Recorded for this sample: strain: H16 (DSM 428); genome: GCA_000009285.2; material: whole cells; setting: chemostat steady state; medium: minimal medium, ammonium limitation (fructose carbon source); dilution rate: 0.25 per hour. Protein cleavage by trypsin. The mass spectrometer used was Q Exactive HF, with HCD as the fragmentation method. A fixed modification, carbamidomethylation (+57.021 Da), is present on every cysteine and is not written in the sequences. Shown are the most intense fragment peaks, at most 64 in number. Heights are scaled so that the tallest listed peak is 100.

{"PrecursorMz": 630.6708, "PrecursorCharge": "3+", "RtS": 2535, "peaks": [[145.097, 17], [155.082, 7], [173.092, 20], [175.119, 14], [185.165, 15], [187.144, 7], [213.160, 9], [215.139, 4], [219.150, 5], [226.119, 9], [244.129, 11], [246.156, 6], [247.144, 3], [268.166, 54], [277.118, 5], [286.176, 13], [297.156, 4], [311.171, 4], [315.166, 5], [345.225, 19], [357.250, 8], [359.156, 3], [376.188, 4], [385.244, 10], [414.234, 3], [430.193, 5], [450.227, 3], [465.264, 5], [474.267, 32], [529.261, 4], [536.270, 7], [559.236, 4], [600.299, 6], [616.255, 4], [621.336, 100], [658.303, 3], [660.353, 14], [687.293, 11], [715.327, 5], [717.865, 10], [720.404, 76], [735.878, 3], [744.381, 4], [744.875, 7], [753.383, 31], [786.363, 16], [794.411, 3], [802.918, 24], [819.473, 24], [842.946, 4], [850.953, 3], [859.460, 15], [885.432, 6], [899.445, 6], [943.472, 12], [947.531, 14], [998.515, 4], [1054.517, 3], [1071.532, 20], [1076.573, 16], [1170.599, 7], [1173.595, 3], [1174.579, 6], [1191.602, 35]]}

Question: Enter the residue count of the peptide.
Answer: A total of 17 residues.

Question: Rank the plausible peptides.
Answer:
* ATLVADKN(deam)EQVVFEVAR | 0.99

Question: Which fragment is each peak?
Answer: 145.097 (a2+), 155.082 (b2-H2O+), 173.092 (b2+), 175.119 (y1+), 185.165 (int(LV-CO)), 187.144 (int(TL-CO)), 213.160 (int(LV)), 215.139 (int(TL)), 219.150 (int(VF-CO)), 244.129 (int(DK)), 246.156 (y2+), 247.144 (int(VF)), 268.166 (b3-H2O+), 277.118 (int(FE)), 286.176 (b3+), 311.171 (y5++), 315.166 (int(ADK)), 345.225 (y3+), 357.250 (a4+), 359.156 (int(DKN(deam))), 376.188 (int(VFE)), 385.244 (b4+), 414.234 (int(VADK)), 430.193 (int(ADKN(deam))), 465.264 (y8-H2O++), 474.267 (y4+), 536.270 (b10++), 621.336 (y5+), 660.353 (y11++), 717.865 (y12++), 720.404 (y6+), 744.381 (y13-H2O++), 744.875 (y13-NH3++), 753.383 (y13++), 794.411 (y14-NH3++), 802.918 (y14++), 819.473 (y7+), 850.953 (y15-NH3++), 859.460 (y15++), 943.472 (b9+), 947.531 (y8+), 1071.532 (b10+), 1076.573 (y9+), 1170.599 (b11+), 1173.595 (y10-H2O+), 1174.579 (y10-NH3+), 1191.602 (y10+)

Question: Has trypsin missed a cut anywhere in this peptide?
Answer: 1 (after K7).

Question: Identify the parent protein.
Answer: Large ribosomal subunit protein uL23 (rplW, Q0K621), residues 24 to 40.